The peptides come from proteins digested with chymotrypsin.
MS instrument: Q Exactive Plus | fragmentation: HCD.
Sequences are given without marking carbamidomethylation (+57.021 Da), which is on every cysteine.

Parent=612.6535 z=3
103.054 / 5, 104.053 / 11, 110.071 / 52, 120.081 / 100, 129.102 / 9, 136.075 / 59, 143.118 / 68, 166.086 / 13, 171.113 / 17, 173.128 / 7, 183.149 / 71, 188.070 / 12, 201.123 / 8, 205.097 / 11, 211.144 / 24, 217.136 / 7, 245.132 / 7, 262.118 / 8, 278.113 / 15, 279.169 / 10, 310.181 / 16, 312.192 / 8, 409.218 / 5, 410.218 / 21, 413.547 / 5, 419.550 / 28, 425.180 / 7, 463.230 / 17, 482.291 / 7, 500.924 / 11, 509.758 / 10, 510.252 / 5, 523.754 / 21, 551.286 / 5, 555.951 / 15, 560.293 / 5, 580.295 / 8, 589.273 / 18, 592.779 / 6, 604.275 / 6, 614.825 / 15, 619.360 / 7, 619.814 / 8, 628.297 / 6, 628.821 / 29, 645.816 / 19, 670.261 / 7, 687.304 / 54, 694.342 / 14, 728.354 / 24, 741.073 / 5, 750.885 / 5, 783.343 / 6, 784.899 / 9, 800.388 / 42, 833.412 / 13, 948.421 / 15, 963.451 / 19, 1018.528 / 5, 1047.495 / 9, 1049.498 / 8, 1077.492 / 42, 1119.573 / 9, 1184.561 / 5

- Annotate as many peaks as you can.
  * 166.086 = y1 +F
* 279.169 = y2 +L
* 410.218 = y3 +M
* 948.421 = y8
* 1047.495 = y9 +V
* 1184.561 = y10 +H
* 592.779 = y10++
* 628.297 = y11++ +A
* 728.354 = y13++ +TV
* 784.899 = y14++ +I
* 555.951 = y15+++ +P
* 171.113 = b2 +GL
* 482.291 = b5 +PIT
* 143.118 = a2
* 312.192 = int. PIT
* 409.218 = int. TVAH
* 619.360 = int. PITVAH
* 104.053 = imm(M)
* 110.071 = imm(H)
* 120.081 = imm(F)

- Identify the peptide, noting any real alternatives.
  GLPITVAHVDGQTHMLF
Confidence: 99%